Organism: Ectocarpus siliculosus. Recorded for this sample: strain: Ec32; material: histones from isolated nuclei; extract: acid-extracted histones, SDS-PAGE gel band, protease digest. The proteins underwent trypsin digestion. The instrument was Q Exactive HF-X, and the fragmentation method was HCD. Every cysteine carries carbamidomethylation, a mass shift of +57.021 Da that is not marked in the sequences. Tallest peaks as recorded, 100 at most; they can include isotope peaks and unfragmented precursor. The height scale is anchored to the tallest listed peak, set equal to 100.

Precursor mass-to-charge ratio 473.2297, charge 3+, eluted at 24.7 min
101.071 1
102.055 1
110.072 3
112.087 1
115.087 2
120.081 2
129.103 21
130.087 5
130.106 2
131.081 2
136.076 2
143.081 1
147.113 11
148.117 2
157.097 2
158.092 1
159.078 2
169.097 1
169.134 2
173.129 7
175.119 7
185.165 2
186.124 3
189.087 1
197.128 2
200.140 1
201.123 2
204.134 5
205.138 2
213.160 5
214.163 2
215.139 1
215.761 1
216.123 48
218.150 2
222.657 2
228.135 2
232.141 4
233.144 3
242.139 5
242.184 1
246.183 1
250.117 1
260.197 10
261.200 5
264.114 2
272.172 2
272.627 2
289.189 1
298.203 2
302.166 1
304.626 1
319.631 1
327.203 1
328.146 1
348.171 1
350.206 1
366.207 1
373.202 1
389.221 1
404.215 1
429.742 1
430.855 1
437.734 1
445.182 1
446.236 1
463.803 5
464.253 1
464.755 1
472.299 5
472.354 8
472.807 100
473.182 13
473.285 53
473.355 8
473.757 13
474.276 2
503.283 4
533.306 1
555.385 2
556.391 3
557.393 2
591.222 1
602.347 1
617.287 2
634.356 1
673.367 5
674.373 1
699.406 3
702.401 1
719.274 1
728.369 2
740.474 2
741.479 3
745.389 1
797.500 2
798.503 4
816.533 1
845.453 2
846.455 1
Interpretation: GDRDM[Oxidation]QPVVDAAK, probability 90%
Modifications: oxidation on M5; Calculated mass: 1416.6667 Da; Mass error: +0.4 ppm; From protein: Uncharacterized protein (Esi_0016_0019, D7FLH0); Species: Ectocarpus siliculosus
Fragment annotation: 129.103 y1-18; 147.113 y1; 130.087 y1-17; 503.283 y5; 699.406 y7; 201.123 y2-17; 148.117 y1 13C; 218.150 y2; 130.106 y1-18 13C; 289.189 y3; 719.274 b6; 602.347 y6; 200.140 y2-18; 404.215 y4; 112.087 imm(R-17); 591.222 b5; 350.206 y7^2; 101.071 imm(Q)